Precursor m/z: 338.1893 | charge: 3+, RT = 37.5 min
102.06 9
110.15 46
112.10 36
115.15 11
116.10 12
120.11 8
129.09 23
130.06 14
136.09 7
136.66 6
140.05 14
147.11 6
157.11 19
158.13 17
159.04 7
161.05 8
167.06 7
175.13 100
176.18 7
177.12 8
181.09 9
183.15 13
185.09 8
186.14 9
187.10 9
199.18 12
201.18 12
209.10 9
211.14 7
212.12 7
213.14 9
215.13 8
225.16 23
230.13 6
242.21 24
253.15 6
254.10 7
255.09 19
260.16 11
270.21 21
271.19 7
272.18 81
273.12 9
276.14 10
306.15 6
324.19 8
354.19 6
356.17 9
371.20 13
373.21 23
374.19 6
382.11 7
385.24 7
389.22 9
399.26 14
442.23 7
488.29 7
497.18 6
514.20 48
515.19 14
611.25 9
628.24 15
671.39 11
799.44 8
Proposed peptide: RLEDNLPR
Estimated probability: 0.99
Lower-ranked matches: nothing close
Chemical formula: C42H73N15O14 | Share of listed intensity explained: 42% | Bonds covered: 6 of 7 | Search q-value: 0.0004 | Organism: Escherichia coli | Precursor neutral mass: 1011.546 Da | Order not shown by the fragments: R1-L2
Identified fragments: 175.13 -> y1, 272.18 -> y2, 514.20 -> b4, 242.21 -> a2, 129.09 -> a1, 270.21 -> b2, 157.11 -> y1-H2O, 628.24 -> b5, 399.26 -> b3, 515.19 -> b4 M+1, 371.20 -> a3 or b6++, 385.24 -> y3, 253.15 -> b2-NH3, 136.66 -> y2++

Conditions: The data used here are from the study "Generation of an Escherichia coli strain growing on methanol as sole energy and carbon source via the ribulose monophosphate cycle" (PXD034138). The sample analysed here came from Escherichia coli. Conditions of this sample: material: cells. The digestion used trypsin. Data acquired on Orbitrap Fusion Lumos. Expect fragment mass errors of up to 0.5 m/z.